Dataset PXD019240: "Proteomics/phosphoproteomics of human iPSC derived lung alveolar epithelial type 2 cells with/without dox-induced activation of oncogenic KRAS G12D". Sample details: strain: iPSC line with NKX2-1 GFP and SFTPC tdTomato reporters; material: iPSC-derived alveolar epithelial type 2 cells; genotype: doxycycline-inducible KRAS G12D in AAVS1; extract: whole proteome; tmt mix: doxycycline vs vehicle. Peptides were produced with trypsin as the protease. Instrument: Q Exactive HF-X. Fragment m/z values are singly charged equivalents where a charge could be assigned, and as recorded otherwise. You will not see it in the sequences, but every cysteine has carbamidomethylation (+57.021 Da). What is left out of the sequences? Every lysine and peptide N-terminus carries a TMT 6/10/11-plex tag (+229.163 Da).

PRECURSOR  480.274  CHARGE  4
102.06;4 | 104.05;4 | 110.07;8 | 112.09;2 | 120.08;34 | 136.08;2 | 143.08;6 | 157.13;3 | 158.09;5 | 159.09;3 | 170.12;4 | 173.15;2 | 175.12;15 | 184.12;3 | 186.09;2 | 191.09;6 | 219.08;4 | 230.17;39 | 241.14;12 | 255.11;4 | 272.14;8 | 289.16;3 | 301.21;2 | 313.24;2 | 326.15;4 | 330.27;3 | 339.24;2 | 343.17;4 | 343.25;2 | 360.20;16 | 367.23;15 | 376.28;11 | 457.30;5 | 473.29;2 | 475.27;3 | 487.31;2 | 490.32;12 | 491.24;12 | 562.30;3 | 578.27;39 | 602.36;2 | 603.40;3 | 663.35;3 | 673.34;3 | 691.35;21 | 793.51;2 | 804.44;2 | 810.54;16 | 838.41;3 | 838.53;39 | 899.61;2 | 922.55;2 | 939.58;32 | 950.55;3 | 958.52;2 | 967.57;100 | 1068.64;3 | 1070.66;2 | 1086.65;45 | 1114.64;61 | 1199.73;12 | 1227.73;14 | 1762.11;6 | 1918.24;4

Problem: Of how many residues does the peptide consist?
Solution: Residue count: 12.

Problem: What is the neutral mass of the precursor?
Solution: The neutral mass is 1917.067 Da, from (m/z − 1.00728) × 4.

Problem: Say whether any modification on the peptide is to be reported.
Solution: None.

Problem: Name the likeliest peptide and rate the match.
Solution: HNKEFLLSMANR (prob. 0.99)

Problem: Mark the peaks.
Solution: y1 +R 175.12, y2 +N 289.16, y3 +A 360.20, y4 +M 491.24, y5 +S 578.27, y6 +L 691.35, y7 +L 804.44, b1 +H 367.23, b1++ 184.12, b2++ +N 241.14, b3 +K 838.53, b4 +E 967.57, b5 +F 1114.64, b6 +L 1227.73, y1-NH3 158.09, y2-NH3 272.14, y3-NH3 343.17, y6-H2O 673.34, b4-NH3 950.55, a1 339.24, a3 810.54, a4 939.58, a5 1086.65, a6 1199.73, int AN 186.09, int SM-CO 191.09, int SM 219.08, int KE 487.31, immonium E 102.06, immonium M 104.05, immonium H 110.07, immonium R-NH3 112.09, immonium F 120.08, whole tag 230.17